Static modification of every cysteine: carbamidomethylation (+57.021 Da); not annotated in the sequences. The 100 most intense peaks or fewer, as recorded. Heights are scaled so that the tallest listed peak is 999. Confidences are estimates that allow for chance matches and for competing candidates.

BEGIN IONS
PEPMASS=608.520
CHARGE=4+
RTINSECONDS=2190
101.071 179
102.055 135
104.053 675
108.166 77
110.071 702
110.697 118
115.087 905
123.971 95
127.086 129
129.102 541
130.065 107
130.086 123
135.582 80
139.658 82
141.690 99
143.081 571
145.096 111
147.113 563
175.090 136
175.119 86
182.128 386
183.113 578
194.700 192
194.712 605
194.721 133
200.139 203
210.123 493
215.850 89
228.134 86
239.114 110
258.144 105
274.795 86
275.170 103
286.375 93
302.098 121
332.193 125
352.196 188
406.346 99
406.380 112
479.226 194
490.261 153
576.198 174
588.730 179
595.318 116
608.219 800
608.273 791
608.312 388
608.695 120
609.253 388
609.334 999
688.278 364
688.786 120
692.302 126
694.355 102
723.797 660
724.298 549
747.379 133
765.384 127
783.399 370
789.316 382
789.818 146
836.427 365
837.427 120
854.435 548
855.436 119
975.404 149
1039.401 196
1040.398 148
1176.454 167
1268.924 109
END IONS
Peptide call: AATLHTSTAMAAQHGM[+15.9949]DDDGTGQK (near certain)
Matched intensity: 53%
Bonds covered: 12 of 23
Order taken from the database: T3-T6, S7-T8, A12-Q13, G15-D19, G20-T21
Annotation: [(101.071, "imm(Q)"), (104.053, "imm(M)"), (110.071, "imm(H)"), (115.087, "a2"), (129.102, "y1-H2O"), (130.086, "y1-NH3"), (143.081, "b2"), (147.113, "y1"), (239.114, "int. HT"), (258.144, "y2-NH3"), (275.170, "y2"), (332.193, "y3"), (352.196, "int. TLH"), (490.261, "y5"), (588.730, "y11^2+"), (595.318, "b6"), (688.278, "y13^2+"), (688.786, "y13^2+ isotope"), (723.797, "y14^2+"), (724.298, "y14^2+ isotope"), (765.384, "b8-H2O"), (783.399, "b8"), (789.316, "y15^2+"), (789.818, "y15^2+ isotope"), (836.427, "b9-H2O"), (837.427, "b9-H2O isotope"), (854.435, "b9"), (855.436, "b9 isotope"), (975.404, "y10-CH4SO"), (1039.401, "y10"), (1040.398, "y10 isotope"), (1176.454, "y11")]

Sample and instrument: The sample was prepared from Homo sapiens. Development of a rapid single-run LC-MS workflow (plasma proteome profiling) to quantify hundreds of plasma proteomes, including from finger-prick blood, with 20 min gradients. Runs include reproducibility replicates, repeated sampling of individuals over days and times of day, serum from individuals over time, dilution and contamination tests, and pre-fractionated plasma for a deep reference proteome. Recorded for this sample: extract: depleted plasma, basic reversed-phase peptide fraction; fraction: 8. Fragmentation by HCD.